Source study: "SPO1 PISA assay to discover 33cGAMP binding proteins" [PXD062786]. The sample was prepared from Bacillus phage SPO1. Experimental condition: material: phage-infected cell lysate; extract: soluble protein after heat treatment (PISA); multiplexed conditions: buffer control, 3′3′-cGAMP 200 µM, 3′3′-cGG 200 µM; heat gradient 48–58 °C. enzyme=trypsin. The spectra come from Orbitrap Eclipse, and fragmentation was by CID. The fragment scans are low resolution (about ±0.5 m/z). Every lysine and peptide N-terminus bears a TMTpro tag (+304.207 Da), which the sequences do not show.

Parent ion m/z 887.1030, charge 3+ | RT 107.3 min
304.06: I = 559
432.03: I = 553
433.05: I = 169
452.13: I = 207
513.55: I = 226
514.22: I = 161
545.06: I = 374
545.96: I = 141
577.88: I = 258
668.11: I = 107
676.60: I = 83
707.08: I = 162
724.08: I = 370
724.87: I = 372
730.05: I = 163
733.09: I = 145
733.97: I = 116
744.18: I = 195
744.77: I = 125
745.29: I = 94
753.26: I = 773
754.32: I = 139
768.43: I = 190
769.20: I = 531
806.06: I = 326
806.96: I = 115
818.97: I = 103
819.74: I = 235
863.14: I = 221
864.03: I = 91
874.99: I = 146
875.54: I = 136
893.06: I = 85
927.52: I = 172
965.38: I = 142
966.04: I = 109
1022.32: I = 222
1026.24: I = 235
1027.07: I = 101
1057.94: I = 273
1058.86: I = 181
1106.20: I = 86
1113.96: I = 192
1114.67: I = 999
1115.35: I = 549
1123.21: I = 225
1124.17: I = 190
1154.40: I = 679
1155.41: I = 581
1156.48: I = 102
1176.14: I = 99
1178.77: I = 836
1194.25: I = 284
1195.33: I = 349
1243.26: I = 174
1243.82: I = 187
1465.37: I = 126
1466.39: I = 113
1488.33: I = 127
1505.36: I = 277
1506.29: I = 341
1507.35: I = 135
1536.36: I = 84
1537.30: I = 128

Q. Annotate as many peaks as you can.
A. 304.06 [y2+ +ER], 432.03 [y3+ +Q], 545.06 [y4+ +L], 730.05 [y6+ +GQ], 893.06 [y7+ +M(diox)], 1022.32 [y8+ +E], 1123.21 [y9+ +T], 1194.25 [y10+ +A], 1505.36 [y13+ +PTL], 753.26 [y13++], 927.52 [y16++ +GYQ], 452.13 [b1+ +M(ox)], 707.08 [b4+ +PSA], 806.06 [b5+ +V], 863.14 [b6+ +G], 1026.24 [b7+ +Y], 1154.40 [b8+ +Q], 676.60 [b10++ +PT], 1465.37 [b11+ +L], 733.09 [b11++], 1536.36 [b12+ +A], 769.20 [b12++], 965.38 [b15++ +TEM(diox)], 1057.94 [b17++ +GQ], 1114.67 [b18++ +L], 1178.77 [b19++ +Q], 1243.26 [b20++ +E], 1106.20 [y9-NH3+], 724.08 [b11-H2O++], 433.05 [y3+ isotope], 545.96 [y4+ isotope], 806.96 [b5+ isotope], 864.03 [b6+ isotope], 1027.07 [b7+ isotope], 1124.17 [y9+ isotope], 1155.41 [b8+ isotope], 1466.39 [b11+ isotope]

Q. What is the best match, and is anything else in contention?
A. M(ox)PSAVGYQPTLATEM(diox)GQLQER
Probability: 90%